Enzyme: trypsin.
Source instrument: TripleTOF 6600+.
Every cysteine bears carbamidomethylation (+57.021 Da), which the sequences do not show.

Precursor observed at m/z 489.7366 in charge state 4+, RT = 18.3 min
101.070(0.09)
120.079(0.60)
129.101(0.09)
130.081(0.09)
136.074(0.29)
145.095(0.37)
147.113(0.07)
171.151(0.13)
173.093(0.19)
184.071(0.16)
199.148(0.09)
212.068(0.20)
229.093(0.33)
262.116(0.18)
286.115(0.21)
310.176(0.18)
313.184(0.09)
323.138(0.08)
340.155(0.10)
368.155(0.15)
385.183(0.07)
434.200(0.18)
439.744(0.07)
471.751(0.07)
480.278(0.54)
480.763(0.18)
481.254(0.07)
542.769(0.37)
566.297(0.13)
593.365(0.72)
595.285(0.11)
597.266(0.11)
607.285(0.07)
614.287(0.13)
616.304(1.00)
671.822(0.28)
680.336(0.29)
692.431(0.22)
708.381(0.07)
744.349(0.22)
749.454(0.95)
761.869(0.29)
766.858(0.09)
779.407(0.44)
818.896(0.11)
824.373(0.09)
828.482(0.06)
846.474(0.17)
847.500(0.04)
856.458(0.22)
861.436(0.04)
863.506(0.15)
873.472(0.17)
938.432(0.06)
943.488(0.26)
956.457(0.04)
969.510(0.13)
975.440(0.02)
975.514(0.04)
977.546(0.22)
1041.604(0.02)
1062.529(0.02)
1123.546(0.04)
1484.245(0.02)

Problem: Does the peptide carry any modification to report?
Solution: None to report.

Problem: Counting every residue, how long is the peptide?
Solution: 16 amino acid residues.

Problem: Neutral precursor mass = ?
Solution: 1954.917 Da, i.e. (m/z − 1.00728) × 4.

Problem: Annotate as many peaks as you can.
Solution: 147.11 y1 +K, 969.51 y8, 542.77 y9^2+ +D, 616.30 y10^2+ +F, 680.34 y11^2+ +Q, 761.87 y12^2+ +Y, 818.90 y13^2+ +N, 595.29 y14^3+ +F, 173.09 b2 +TA, 434.20 b4 +FN, 597.27 b5 +Y, 129.10 y1-18, 671.82 y11-17^2+, 145.10 a2, 101.07 Q immonium, 120.08 F immonium, 136.07 Y immonium

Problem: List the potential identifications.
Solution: TAFNYQFDSIREHAEK, 99%

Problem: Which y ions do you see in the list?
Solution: y1, y8, y9, y10, y11, y12, y13 and y14.

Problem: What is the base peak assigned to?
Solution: m/z 616.304 is y10^2+: the last 10 residues (FDSIREHAEK), charge 2+.

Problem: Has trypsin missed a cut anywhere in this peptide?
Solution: 1 skipped, after R11.

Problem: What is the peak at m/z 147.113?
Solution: m/z 147.113 is due to y1, that is, the last residue (K), charge 1+.